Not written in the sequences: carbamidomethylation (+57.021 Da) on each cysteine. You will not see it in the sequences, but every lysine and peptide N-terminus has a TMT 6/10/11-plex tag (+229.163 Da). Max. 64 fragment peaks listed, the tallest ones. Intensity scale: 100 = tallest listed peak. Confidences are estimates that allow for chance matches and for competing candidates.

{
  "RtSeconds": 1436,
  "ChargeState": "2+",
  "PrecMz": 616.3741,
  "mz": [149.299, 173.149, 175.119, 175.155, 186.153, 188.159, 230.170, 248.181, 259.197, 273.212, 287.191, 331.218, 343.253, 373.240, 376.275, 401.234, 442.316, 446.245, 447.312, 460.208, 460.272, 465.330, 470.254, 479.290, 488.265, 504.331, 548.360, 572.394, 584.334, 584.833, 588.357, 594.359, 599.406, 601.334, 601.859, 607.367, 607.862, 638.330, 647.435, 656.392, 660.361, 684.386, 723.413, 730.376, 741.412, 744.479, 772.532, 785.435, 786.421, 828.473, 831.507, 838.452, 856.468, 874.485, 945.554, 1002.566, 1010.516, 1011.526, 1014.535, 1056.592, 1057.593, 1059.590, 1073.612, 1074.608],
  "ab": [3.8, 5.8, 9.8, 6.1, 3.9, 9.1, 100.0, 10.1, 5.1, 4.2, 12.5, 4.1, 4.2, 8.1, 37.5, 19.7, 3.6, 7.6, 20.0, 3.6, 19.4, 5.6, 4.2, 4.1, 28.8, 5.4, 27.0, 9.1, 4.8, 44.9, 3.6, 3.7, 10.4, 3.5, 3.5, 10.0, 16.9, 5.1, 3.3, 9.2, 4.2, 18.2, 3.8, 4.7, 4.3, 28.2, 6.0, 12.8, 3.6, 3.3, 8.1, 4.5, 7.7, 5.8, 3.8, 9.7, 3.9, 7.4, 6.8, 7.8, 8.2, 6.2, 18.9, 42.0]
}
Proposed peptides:
#1 GNSPVTAK 99%
Calculated monoisotopic mass: 1230.7338 Da | Precursor mass error: -0.1 ppm | Explained intensity: 55% | Bond coverage: 6 of 7 | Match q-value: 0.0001 | Species: Mus musculus | Stretches of unproven order: P4-V5
Fragment ions: 230.170 -> whole tag, 259.197 -> a1, 287.191 -> b1, 373.240 -> a2, 376.275 -> y1, 401.234 -> b2, 447.312 -> y2, 460.272 -> a3, 470.254 -> b3-H2O, 488.265 -> b3, 548.360 -> y3, 607.367 -> prec-H2O^2+, 607.862 -> prec-NH3^2+, 656.392 -> a5, 684.386 -> b5, 744.479 -> y5, 785.435 -> b6, 828.473 -> a7, 831.507 -> y6, 838.452 -> b7-H2O, 856.468 -> b7, 945.554 -> y7

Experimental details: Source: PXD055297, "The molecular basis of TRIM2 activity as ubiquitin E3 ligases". Organisms in this study: Homo sapiens and Mus musculus. Experimental condition: method: TMT isobaric labelling, high pH reversed-phase fractionation, nanoLC-MS/MS DDA; fraction: fraction 11. The digest was prepared with trypsin. Fragmentation was carried out by HCD.